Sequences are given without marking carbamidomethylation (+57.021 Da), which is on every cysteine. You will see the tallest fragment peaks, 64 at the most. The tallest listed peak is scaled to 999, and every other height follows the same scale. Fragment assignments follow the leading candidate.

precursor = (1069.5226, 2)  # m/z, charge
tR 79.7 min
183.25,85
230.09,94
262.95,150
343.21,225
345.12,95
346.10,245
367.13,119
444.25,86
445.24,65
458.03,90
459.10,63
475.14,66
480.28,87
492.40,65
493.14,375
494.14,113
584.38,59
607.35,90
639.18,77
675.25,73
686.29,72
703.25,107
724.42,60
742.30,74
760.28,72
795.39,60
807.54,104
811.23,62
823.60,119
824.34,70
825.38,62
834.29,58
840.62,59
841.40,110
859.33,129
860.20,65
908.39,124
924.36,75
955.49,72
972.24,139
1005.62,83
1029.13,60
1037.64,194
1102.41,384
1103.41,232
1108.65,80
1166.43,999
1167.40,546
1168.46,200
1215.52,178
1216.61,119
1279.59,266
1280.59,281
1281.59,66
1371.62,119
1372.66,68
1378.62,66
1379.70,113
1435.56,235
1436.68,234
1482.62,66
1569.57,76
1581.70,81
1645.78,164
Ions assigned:
m/z 1166.43: y10
m/z 1167.40: y10 isotope
m/z 493.14: b4
m/z 1279.59: y11
m/z 346.10: b3
m/z 1435.56: y13
m/z 1436.68: y13 isotope
m/z 343.21: y3
m/z 1645.78: y15
m/z 859.33: b8
m/z 823.60: y15^2
m/z 494.14: b4 isotope
m/z 841.40: b8-H2O
m/z 703.25: b6
m/z 807.54: y7
m/z 607.35: y5
m/z 444.25: y4
m/z 742.30: b7-H2O
m/z 675.25: a6
m/z 686.29: b6-NH3
m/z 760.28: b7
m/z 475.14: b4-H2O
m/z 1378.62: y12
m/z 860.20: b8 isotope
Top hit: TEDM(+15.99)PIGVIPM(+15.99)DSIYTPVK
Certainty: 0.99
PTMs: oxidation on M4 and oxidation on M11 | Chemical formula: C94H152N20O32S2 | Theoretical neutral mass: 2137.0323 Da | Error: -0.8 ppm | Intensity explained: 52% | Order taken from the database: T1-D3, P5-I6, P10-D12, S13-I14, P17-K19

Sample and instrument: The sample was taken from Filifactor alocis. Conditions of this sample: material: cells; medium: fastidious anaerobe agar; time: 3 days; extract: tryptic digest (PreOmics iST). The digestion used trypsin. The measurements used Orbitrap Fusion as the mass spectrometer and HCD for fragmentation. MS2 resolution: low (0.5 m/z tolerance).